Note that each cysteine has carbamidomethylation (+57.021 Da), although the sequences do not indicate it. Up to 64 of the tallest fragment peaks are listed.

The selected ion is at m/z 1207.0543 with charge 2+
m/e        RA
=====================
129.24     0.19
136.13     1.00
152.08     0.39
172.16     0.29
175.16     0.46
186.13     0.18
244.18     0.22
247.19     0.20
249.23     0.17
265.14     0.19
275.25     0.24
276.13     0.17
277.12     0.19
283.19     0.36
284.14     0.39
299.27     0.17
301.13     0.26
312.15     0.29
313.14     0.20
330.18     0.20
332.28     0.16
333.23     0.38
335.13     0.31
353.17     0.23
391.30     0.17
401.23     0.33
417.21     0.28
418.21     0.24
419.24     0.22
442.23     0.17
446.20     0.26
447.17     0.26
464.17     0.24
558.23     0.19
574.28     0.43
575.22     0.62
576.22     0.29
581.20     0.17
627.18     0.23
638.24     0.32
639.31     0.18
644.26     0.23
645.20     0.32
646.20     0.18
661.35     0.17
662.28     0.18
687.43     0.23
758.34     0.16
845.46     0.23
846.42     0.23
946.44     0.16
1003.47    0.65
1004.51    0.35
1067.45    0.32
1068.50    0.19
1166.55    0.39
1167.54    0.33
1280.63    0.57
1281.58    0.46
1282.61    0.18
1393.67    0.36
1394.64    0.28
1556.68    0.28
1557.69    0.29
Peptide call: EYGNESIYLNYGTGTLGGTM(ox)TR
P(correct): 0.90
Not ruled out: none
Modifications: oxidation on M20
Matched intensity: 29%
Backbone bonds with an ion: 5 of 21
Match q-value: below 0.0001
Protein: Dimethyl sulfoxide reductase DmsA (dmsA, P18775)
Taxon: Escherichia coli
Order not shown by the fragments: E1-N4, E5-Y11, G12-L16, G18-T21
Labelled peaks: imm. Y 136.13, y(1) 175.16, a(2) 265.14, b(2)-H2O 275.25, b(3)-H2O 332.28, b(4)-H2O 446.20, b(4)-NH3 447.17, b(4) 464.17, b(5)-H2O 575.22, y(5) 581.20, y(6) 638.24, b(6)-H2O 662.28, y(11) 1067.45, y(11) 13C 1068.50, b(10)-NH3 1166.55, b(10)-NH3 13C 1167.54

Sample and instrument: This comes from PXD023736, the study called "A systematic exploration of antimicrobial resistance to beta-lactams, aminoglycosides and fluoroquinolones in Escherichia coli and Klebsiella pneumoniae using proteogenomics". The biological material was derived from Escherichia coli. The sample: material: cell pellet; medium: Mueller-Hinton II broth; time: overnight culture. Peptides were produced with trypsin as the protease. Spectra from Orbitrap Fusion Lumos, fragmentation method HCD. The fragment scans are low resolution (about ±0.5 m/z).